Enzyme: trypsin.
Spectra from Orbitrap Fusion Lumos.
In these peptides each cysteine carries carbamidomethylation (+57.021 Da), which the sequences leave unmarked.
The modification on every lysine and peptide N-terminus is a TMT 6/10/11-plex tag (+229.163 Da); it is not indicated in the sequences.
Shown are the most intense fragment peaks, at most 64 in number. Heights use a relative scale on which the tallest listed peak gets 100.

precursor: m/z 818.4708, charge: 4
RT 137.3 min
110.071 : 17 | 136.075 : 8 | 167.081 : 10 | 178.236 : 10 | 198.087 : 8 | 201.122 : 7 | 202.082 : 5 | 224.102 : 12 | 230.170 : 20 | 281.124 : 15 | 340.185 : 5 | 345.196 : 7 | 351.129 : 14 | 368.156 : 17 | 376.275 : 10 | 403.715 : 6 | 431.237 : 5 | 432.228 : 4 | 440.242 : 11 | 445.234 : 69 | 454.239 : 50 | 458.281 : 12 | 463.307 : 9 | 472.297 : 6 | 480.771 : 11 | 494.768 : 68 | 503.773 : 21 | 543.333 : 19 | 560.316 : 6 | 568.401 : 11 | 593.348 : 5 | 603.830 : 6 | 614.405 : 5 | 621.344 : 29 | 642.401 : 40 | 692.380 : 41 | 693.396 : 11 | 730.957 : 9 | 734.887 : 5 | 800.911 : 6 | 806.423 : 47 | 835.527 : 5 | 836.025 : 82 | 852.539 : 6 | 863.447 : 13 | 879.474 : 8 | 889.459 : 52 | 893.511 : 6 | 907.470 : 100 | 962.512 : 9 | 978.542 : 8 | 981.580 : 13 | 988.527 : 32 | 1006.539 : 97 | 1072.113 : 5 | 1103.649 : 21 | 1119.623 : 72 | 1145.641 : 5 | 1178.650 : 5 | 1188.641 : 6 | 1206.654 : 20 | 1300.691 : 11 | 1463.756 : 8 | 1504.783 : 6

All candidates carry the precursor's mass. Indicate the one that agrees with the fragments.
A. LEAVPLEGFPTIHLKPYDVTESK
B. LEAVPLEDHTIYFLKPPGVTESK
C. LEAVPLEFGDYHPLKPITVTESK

Select C (LEAVPLEFGDYHPLKPITVTESK).

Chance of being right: 0.99
What each peak is:
ion	m/z
immonium H	110.07
immonium Y	136.08
intact tag	230.17
internal-PLE	340.19
y1	376.28
y2	463.31
b2	472.30
b3	543.33
internal-PLK	568.40
a4	614.41
b4	642.40
y4	693.40
y9^2	730.96
b12^2	800.91
y11^2	836.03
b6	852.54
y6	893.51
b7	981.58
y15^2	1072.11
y8	1103.65
y16^2	1145.64
b10	1300.69
b11	1463.76